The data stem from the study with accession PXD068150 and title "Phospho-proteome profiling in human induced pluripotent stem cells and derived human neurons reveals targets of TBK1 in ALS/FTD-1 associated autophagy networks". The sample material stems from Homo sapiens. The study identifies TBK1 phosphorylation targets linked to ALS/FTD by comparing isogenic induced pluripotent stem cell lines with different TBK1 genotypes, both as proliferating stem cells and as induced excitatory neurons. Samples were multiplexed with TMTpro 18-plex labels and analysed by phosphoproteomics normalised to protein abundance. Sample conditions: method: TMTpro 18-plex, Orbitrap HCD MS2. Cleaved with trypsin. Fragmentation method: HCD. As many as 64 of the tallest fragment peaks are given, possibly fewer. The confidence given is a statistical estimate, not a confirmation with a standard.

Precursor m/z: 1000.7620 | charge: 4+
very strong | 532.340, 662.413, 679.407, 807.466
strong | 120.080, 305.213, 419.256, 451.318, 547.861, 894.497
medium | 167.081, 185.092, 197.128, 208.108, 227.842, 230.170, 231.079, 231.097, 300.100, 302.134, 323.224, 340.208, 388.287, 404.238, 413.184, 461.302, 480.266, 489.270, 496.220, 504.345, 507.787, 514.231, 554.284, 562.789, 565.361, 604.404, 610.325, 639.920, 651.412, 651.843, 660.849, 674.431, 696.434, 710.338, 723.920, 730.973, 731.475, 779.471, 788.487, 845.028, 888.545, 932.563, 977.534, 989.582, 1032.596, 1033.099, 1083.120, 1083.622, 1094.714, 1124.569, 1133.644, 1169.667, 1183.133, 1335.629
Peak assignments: 120.08 -> immonium F, 231.10 -> TE internal, 302.13 -> TEA internal, 305.21 -> tag ion, 419.26 -> b1, 451.32 -> y1, 504.35 -> a2, 532.34 -> b2, 547.86 -> y4^2, 565.36 -> y2, 604.40 -> y5^2, 639.92 -> y6^2, 651.41 -> a3, 662.41 -> y3, 674.43 -> y7-H3PO4^2, 679.41 -> b3, 730.97 -> y8-H3PO4^2, 731.48 -> y8-H3PO4^2+i, 779.47 -> a4, 788.49 -> y9-H3PO4^2, 807.47 -> b4, 845.03 -> y10-H3PO4^2, 888.55 -> y11-H3PO4^2, 894.50 -> b5, 977.53 -> b6-H3PO4, 1032.60 -> y14-H3PO4^2, 1033.10 -> y14-H3PO4^2+i, 1083.12 -> y15-H3PO4^2, 1083.62 -> y15-H3PO4^2+i, 1094.71 -> y4, 1124.57 -> b7-H3PO4, 1133.64 -> y16-H3PO4^2, 1335.63 -> b8
ID: (+304.21)-NIFQST(+79.97)M(+15.99)LTEATTSNSSLDIS(+79.97)AIK(+304.21)PNK(+304.21)
Confidence: strong
Next best: none
Chemical formula: C148[13C]21H284N36[15N]6O61P2S
Mass error: +1.4 ppm
Cleavages seen: 12 of 26
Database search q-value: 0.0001
Protein match: Mis18-binding protein 1 (MIS18BP1, Q6P0N0)
Protein's organism: Homo sapiens